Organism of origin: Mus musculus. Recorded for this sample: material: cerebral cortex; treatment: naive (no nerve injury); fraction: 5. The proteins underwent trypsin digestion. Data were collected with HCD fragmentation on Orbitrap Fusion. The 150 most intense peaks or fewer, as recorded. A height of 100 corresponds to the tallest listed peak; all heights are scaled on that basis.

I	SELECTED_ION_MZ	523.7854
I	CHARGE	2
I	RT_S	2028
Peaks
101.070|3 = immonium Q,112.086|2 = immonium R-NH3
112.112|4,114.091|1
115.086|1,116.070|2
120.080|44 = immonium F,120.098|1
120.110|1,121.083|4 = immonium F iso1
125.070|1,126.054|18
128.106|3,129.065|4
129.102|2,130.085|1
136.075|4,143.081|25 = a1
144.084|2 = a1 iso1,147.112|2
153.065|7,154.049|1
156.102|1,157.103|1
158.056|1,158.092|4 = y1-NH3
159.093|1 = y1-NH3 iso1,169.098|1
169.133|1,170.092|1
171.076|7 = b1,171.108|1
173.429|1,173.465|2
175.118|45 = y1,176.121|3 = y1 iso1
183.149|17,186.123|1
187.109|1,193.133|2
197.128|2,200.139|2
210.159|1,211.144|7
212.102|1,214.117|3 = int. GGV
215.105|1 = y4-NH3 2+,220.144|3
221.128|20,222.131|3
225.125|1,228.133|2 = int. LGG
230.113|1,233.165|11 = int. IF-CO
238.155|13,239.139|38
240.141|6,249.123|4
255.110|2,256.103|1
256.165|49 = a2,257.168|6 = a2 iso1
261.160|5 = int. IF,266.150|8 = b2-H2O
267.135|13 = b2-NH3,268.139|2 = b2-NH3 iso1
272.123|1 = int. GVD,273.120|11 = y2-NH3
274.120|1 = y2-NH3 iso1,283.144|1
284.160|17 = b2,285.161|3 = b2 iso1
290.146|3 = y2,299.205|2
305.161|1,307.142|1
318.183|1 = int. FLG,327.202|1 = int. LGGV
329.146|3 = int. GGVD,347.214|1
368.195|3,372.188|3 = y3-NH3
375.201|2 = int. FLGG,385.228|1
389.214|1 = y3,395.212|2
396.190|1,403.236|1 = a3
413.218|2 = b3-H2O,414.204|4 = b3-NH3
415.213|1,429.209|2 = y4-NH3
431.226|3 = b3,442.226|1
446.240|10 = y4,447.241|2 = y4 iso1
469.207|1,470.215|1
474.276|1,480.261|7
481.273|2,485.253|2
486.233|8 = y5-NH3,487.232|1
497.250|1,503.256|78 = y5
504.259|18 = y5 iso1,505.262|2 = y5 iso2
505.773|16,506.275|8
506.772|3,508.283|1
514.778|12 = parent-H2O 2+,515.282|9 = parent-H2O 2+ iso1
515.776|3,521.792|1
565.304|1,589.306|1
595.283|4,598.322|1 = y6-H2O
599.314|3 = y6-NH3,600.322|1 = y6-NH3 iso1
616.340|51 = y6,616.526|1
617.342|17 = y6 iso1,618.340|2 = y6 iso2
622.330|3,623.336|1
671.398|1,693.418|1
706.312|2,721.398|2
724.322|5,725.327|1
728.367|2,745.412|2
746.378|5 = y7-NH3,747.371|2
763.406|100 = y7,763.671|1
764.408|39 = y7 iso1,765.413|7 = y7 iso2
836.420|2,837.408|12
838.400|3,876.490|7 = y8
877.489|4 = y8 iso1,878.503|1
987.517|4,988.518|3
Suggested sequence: [Acetyl]-QIFLGGVDR (prob. 0.80) or anything else (prob. 0.20)